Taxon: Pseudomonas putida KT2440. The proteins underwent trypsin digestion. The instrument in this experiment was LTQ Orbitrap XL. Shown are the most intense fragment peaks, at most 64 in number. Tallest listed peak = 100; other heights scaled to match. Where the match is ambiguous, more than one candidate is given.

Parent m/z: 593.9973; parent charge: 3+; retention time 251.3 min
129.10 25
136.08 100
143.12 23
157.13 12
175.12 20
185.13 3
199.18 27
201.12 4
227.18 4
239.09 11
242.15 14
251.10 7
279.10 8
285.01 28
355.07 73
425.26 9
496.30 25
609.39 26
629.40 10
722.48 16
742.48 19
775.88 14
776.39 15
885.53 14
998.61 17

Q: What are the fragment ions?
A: y(1) +R (175.12), y(3) +LH (425.26), y(4) +A (496.30), y(5) +L (609.39), y(7) +YL (885.53), y(8) +L (998.61), b(2) +YD (279.10), a(2) (251.10), LA-28 internal (157.13), LA internal (185.13), LL-28 internal (199.18), LL internal (227.18), LQ internal (242.15), immonium Y (136.08)

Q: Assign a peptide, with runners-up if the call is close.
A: YDLQYVLYLLALHR - very strong, 99%

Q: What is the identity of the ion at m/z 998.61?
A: Peak m/z 998.61 -> y(8): the last 8 residues (LYLLALHR), charge 1+.

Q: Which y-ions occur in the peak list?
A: y1, y3, y4, y5, y7 and y8.